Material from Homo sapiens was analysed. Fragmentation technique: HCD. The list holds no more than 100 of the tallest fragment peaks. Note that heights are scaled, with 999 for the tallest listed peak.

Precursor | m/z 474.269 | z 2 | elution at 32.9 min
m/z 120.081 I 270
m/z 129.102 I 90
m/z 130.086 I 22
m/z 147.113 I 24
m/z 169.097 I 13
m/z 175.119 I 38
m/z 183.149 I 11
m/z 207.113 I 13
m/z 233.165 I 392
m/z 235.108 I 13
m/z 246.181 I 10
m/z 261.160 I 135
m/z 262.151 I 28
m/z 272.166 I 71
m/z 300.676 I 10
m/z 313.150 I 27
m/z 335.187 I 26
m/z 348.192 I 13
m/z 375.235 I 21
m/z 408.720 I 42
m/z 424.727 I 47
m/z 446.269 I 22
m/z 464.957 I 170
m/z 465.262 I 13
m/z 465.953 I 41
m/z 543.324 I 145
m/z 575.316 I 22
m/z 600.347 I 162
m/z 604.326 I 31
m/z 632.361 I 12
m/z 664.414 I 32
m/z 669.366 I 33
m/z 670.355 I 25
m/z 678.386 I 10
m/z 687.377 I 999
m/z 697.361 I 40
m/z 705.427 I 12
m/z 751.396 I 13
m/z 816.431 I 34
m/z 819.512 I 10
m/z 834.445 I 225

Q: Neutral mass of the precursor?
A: Neutral mass: 946.523 Da; formula: (m/z − 1.00728) × 2.

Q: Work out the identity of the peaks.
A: 175.119 is y1 +R, 262.151 is y2 +S, 375.235 is y3 +I, 446.269 is y4 +A, 543.324 is y5 +P, 272.166 is y5(2+), 600.347 is y6 +G, 300.676 is y6(2+), 687.377 is y7 +S, 834.445 is y8 +F, 261.160 is b2 +IF, 348.192 is b3 +S, 669.366 is y7-H2O, 670.355 is y7-NH3, 335.187 is y7-H2O(2+), 816.431 is y8-H2O, 408.720 is y8-H2O(2+), 233.165 is a2, 465.262 is precursor-H2O(2+), 169.097 is internal PA, 207.113 is internal FS-CO, 235.108 is internal FS, 313.150 is internal SGPA, 120.081 is F immonium

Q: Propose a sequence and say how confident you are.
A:
1. IFSGPAISR [99%]

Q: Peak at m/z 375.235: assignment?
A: The peak at m/z 375.235 is the ion y3, which here means the last 3 residues (ISR), charge 1+.

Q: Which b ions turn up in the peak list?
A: b2 and b3.

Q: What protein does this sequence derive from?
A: Ribose-phosphate pyrophosphokinase 1 (PRPS1, P60891), residues 252 to 260 (shared; other genes: 2).

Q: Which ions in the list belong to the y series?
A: y1, y2, y3, y4, y5, y6, y7 and y8.